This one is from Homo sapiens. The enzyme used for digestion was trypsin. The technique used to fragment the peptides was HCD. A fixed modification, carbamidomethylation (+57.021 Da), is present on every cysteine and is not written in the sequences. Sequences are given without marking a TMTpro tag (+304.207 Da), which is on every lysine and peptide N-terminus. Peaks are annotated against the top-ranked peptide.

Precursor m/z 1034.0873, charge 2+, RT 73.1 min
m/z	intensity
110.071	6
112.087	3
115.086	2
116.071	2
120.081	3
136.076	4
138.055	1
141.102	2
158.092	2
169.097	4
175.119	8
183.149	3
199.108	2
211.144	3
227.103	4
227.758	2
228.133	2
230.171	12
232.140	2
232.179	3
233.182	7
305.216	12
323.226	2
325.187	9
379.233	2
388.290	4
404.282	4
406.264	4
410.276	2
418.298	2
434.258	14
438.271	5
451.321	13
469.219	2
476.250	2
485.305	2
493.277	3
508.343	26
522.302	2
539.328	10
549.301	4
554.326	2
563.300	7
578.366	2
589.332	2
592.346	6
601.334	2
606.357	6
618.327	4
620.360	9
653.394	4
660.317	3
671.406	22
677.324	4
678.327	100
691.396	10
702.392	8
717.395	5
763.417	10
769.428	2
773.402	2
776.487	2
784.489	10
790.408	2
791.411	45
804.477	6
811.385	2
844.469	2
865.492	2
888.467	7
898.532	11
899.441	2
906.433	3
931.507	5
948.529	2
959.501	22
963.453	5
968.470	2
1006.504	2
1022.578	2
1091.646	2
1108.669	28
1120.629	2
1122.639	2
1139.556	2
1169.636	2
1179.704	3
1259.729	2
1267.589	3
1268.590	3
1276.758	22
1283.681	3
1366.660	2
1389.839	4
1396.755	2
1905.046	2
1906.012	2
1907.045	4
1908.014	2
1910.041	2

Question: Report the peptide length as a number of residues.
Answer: Length: 13 residues.

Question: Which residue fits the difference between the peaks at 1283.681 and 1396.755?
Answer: The gap amounts to 113.074; the matching residue is leucine or isoleucine (L/I) at residue mass 113.084.

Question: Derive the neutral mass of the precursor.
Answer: Subtract 1.00728 from the m/z and multiply the result by 2: 2066.160 Da.

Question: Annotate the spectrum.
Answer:
- y1+ +K, 451.321
- y2+ +G, 508.343
- y3+ +Y, 671.406
- y4+ +L, 784.489
- y5+ +N, 898.532
- y7+ +PL, 1108.669
- y8+ +A, 1179.704
- y9+ +P, 1276.758
- y10+ +I, 1389.839
- b1+ +E, 434.258
- b2+ +E, 563.300
- b3+ +D, 678.327
- b4+ +I, 791.411
- b5+ +P, 888.467
- b6+ +A, 959.501
- b8+ +PL, 1169.636
- b9+ +N, 1283.681
- b10+ +L, 1396.755
- y3-H2O+, 653.394
- y7-NH3+, 1091.646
- y9-NH3+, 1259.729
- b3-H2O+, 660.317
- b4-H2O+, 773.402
- a1+, 406.264
- a4+, 763.417
- a6+, 931.507
- int. PA-CO, 141.102
- int. PA, 169.097
- int. IP-CO, 183.149
- int. IP, 211.144
- int. LN, 228.133
- int. PLN, 325.187
- int. IPAP, 379.233
- int. PLNL, 438.271
- int. PAPLN, 493.277
- int. PLNLY, 601.334
- int. PAPLNL, 606.357
- imm(Y), 136.076
- whole tag, 305.216

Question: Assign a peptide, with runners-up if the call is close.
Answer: EEDIPAPLNLYGK
ID confidence: almost certain

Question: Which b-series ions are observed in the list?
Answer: b1, b2, b3, b4, b5, b6, b8, b9 and b10.

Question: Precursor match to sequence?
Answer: Error +2.7 ppm vs. calculated m/z 1034.0845.